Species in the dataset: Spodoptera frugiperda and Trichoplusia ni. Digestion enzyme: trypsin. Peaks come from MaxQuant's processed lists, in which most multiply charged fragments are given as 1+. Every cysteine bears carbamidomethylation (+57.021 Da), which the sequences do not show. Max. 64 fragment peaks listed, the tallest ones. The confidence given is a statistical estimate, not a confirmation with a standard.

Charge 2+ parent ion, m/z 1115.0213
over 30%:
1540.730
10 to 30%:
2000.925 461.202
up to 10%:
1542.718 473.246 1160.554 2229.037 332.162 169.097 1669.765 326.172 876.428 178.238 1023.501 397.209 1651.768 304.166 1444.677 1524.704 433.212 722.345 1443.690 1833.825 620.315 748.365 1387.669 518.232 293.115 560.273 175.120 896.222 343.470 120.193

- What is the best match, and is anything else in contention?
  (ac)-SVPAYEPGPEHFQQFPSNR
Assignment confidence: secure, 99%

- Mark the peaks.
  1540.730 = y13 | 2000.925 = y17 | 461.202 = internal PAYE | 473.246 = y4 | 1160.554 = y9 | 2229.037 = precursor | 332.162 = internal PAY | 169.097 = internal PA | 1669.765 = y14 | 326.172 = b3 | 876.428 = y7 | 1023.501 = y8 | 397.209 = b4 | 1651.768 = y14-H2O | 722.345 = y12++ | 1443.690 = y12 | 620.315 = y5 | 748.365 = y6 | 518.232 = internal PGPEH | 293.115 = internal YE | 560.273 = b5 | 175.120 = y1

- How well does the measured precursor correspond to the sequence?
  theoretical_mz=1115.0216; error=-0.3 ppm.

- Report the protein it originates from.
  Actin-related protein 8 (LOC113494418, A0A7E5VJS1, Trichoplusia ni), residues 2 to 20.